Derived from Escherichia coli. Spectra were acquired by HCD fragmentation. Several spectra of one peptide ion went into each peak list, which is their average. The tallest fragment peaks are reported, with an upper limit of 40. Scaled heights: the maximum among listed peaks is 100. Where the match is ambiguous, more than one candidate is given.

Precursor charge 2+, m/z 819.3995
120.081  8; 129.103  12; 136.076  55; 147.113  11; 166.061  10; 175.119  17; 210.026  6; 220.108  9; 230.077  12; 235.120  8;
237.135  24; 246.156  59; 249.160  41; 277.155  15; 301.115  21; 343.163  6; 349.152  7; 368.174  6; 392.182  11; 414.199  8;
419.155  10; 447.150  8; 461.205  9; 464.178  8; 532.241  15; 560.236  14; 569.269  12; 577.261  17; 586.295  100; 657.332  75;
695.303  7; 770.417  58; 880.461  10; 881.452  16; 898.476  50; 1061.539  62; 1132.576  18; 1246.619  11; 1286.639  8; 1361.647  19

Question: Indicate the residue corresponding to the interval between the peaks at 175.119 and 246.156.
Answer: Between the peaks lies a gap of 71.037, matching alanine (A), for which the residue mass is 71.037.

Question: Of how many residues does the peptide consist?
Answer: Its length is 14 residues.

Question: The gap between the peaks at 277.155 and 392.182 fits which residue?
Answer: Taking the difference yields 115.027, in agreement with aspartate (D), residue mass 115.027.

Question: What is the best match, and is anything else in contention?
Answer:
1. YLDNAYQLAPQDAR - 99%

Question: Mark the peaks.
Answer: 586.295 y5+ | 657.332 y6+ | 1061.539 y9+ | 246.156 y2+ | 770.417 y7+ | 136.076 immonium Y | 898.476 y8+ | 249.160 a2+ | 301.115 int. DNA | 1361.647 y12+ | 1132.576 y10+ | 577.261 b5+ | 175.119 y1+ | 881.452 y8-NH3+ | 277.155 b2+ | 560.236 b5-NH3+ | 569.269 y5-NH3+ | 230.077 int. DN | 1246.619 y11+ | 392.182 b3+ | 880.461 y8-H2O+ | 414.199 int. LDNA | 464.178 int. DNAY | 349.152 int. NAY | 343.163 int. LDN

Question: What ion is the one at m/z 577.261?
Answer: Ion b5+ is the peak at m/z 577.261: the first 5 residues (YLDNA), charge 1+.

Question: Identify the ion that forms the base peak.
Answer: It is y5+ at m/z 586.295: the last 5 residues (PQDAR), charge 1+.

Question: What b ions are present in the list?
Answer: b2, b3 and b5.

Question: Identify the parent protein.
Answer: Uncharacterized protein YphG (yphG, P76585), residues 801 to 814.